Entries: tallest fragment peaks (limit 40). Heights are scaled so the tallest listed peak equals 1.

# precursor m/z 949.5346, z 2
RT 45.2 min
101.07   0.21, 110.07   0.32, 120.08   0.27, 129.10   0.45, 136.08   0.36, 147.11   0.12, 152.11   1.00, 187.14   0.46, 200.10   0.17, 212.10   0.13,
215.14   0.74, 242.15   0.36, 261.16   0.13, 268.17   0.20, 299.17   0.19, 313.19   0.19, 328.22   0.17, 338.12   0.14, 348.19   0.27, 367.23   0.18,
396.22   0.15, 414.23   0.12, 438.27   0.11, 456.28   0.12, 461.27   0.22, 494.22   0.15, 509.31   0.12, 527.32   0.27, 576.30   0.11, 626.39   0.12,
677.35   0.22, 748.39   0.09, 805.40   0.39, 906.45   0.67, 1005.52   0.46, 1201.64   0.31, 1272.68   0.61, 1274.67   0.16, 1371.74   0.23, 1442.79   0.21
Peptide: TLIQAVAK[+68.0262]VTGATDLSNK - near certain, 99%
Modified residues: crotonylation on K8 | Theoretical neutral mass: 1897.0520 Da | Precursor mass error: +1.4 ppm | Share of listed intensity explained: 74% | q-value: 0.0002 | Protein match: Alanine--tRNA ligase (alaS, Q8X3W8) | Protein positions: 262-279 | Taxon: Escherichia coli | Neutral mass: 1897.055 Da
Fragment ions: y_1 = 147.11; y_2 = 261.16; y_3 = 348.19; y_4 = 461.27; y_5 = 576.30; y_6 = 677.35; y_7 = 748.39; y_8 = 805.40; y_9 = 906.45; y_10 = 1005.52; y_11 = 1201.64; y_12 = 1272.68; y_13 = 1371.74; y_14 = 1442.79; b_2 = 215.14; b_3 = 328.22; b_4 = 456.28; b_5 = 527.32; b_6 = 626.39; y_1-H2O = 129.10; b_4-H2O = 438.27; b_5-H2O = 509.31; a_2 = 187.14; int. QA = 200.10; int. IQ = 242.15; int. AK[+68.0262] = 268.17; int. QAV = 299.17; int. IQA = 313.19; int. VAK[+68.0262] = 367.23; Imm-Q = 101.07

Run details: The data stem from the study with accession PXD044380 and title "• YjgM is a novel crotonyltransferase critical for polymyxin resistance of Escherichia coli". Sample organism: Escherichia coli. Conditions of this sample: material: whole-cell protein; genotype: wild type; extract: crotonyl-lysine peptide enrichment. Cleaved with trypsin. The mass spectrometer used was Q Exactive, with HCD as the fragmentation method.